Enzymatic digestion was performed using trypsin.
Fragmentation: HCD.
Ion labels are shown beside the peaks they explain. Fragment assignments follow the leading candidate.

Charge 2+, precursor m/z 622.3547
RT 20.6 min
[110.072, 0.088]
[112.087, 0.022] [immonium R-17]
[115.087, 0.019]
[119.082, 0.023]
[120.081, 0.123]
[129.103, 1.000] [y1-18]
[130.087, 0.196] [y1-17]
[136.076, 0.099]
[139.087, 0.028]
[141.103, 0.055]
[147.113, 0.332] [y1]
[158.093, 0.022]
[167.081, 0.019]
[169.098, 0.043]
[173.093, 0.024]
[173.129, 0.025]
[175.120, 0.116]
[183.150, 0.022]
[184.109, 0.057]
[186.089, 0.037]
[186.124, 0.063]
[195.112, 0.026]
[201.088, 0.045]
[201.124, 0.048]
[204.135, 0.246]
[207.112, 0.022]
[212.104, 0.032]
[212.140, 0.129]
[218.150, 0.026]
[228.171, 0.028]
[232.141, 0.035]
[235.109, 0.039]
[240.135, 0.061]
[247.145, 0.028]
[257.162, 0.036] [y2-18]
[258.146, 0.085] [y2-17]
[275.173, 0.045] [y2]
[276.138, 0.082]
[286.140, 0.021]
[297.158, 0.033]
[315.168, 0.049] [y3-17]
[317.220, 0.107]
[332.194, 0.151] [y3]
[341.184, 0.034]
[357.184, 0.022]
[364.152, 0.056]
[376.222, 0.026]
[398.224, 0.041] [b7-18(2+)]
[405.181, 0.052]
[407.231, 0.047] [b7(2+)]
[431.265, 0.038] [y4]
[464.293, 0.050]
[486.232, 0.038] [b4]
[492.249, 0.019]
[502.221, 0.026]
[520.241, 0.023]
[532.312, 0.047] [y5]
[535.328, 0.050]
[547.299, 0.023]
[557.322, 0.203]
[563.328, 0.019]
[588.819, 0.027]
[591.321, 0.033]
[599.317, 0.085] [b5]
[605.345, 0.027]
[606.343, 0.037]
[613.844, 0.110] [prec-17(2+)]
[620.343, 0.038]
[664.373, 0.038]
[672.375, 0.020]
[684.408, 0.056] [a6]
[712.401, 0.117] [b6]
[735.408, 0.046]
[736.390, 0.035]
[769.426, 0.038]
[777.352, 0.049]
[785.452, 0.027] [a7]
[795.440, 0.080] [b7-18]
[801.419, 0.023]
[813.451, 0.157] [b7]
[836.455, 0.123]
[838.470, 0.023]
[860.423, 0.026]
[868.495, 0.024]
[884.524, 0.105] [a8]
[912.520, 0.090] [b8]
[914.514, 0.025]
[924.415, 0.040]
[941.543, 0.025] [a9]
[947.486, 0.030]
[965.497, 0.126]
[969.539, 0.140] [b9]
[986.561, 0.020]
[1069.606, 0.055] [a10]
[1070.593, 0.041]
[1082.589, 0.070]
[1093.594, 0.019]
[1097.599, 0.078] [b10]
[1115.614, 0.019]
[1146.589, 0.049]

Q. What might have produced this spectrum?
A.
1) RAEELITVGQK 0.99